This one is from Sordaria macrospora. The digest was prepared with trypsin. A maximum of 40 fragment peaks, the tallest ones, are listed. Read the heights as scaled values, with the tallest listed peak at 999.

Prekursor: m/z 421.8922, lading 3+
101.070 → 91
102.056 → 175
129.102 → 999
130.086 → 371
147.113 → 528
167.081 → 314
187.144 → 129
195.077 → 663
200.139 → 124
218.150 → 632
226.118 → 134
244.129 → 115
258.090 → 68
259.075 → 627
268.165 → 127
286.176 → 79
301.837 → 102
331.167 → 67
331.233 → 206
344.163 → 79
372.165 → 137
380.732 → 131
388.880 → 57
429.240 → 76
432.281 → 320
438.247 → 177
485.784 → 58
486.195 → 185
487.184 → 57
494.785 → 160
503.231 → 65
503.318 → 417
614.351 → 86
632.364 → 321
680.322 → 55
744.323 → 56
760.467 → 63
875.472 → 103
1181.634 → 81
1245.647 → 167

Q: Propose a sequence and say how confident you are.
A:
1. QM[+15.9949]IDKEATIAK (prob. 99%)

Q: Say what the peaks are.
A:
y1	147.113
y2	218.150
y3	331.233
y4	432.281
y5	503.318
y6	632.364
y7	760.467
y7^2	380.732
y8	875.472
y8^2	438.247
y9^2	494.785
y1-18	129.102
y1-17	130.086
y2-18	200.139
y6-18	614.351
y8-18^2	429.240
y9-18^2	485.784
b2-18	258.090
b2-17	259.075
b3-17	372.165
b4-18	486.195
b4-17	487.184
b6-17	744.323
a1	101.070
internal DK	244.129
internal ATI-18	268.165
internal ATI	286.176
imm. E	102.056